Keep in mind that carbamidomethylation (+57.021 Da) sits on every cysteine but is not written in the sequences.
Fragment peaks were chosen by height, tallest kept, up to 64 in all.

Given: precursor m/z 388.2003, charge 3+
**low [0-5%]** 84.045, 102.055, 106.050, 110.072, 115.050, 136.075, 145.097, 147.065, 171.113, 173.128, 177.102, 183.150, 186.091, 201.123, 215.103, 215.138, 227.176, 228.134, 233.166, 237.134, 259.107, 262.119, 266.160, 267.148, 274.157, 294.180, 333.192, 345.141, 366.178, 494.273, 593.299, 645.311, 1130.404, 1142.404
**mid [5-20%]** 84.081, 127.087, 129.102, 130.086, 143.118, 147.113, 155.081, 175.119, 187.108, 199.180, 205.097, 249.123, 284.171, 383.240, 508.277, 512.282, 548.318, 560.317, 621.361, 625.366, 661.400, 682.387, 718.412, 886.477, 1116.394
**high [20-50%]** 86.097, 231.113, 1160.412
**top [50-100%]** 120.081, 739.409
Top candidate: EFFGGLEVHK - 99%
Mods: none | Precursor error: -2.4 ppm | Intensity explained: 63% | Cleavages seen: 8 of 9 | Measured neutral mass: 1161.579 Da
Ions assigned: [(84.045, "immonium E-H2O"), (84.081, "immonium K-NH3"), (86.097, "immonium L/I"), (102.055, "a1"), (110.072, "immonium H"), (115.050, "int GG"), (120.081, "immonium F"), (129.102, "y1-H2O"), (130.086, "y1-NH3"), (143.118, "int GL-CO"), (147.113, "y1"), (171.113, "int GL"), (177.102, "int FG-CO"), (205.097, "int FG"), (228.134, "int GGL"), (237.134, "int VH"), (249.123, "a2"), (259.107, "b2-H2O"), (262.119, "int FGG"), (266.160, "y2-H2O"), (267.148, "y2-NH3"), (284.171, "y2"), (366.178, "int EVH"), (383.240, "y3"), (494.273, "y4-H2O"), (512.282, "y4"), (625.366, "y5"), (682.387, "y6"), (739.409, "y7"), (886.477, "y8")]

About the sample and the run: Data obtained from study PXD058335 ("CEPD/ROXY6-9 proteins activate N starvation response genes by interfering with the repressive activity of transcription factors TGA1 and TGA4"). The sample was obtained from Arabidopsis thaliana. The protease used was trypsin. Run on Q Exactive HF. Charge deconvolution was applied to those fragments whose charge was readable.